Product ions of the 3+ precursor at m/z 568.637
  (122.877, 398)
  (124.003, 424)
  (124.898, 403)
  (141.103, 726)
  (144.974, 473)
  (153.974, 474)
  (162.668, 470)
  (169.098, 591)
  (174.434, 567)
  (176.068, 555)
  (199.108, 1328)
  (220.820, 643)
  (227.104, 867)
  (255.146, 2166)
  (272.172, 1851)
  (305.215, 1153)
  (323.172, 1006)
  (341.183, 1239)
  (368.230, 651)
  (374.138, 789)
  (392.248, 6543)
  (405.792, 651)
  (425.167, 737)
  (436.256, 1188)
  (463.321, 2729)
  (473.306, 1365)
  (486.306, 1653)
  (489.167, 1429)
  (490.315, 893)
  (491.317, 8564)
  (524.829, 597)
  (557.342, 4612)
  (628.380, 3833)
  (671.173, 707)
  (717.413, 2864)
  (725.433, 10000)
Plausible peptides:
1. [TMTpro]-SVPEM[Oxidation]DPAATIPR	near certain
Modifications: a TMTpro tag on the N-terminus and oxidation on M5; Matched intensity: 84%; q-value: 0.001; From protein: TOM1-like protein 2 (Tom1l2, Q5SRX1); Protein positions: 168-180; Protein's organism: Mus musculus; Order not fixed by the main ion series: P3-E4, M5-D6, T10-I11, P12-R13
Ion assignments: 272.172 is y_2, 486.306 is y_4, 557.342 is y_5, 628.380 is y_6, 725.433 is y_7, 392.248 is b_1, 491.317 is b_2, 717.413 is b_4, 255.146 is y_2-NH3, 368.230 is y_3-NH3, 473.306 is b_2-H2O, 463.321 is a_2, 141.103 is internal PA-CO, 169.098 is internal PA, 199.108 is internal PE-CO, 227.104 is internal PE, 341.183 is internal PAAT, 374.138 is internal PEM[Oxidation], 489.167 is internal PEM[Oxidation]D, 305.215 is cleaved tag

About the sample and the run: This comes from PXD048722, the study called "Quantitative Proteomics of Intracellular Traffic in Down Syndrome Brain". Material from Mus musculus was analysed. Conditions of this sample: strain: Ts65Dn x B6C3F1 offspring; material: cerebral cortex synaptic fraction; extract: Triton-insoluble synaptic fraction. The protein sample was treated with trypsin for digestion. Note that the instrument was Orbitrap Fusion.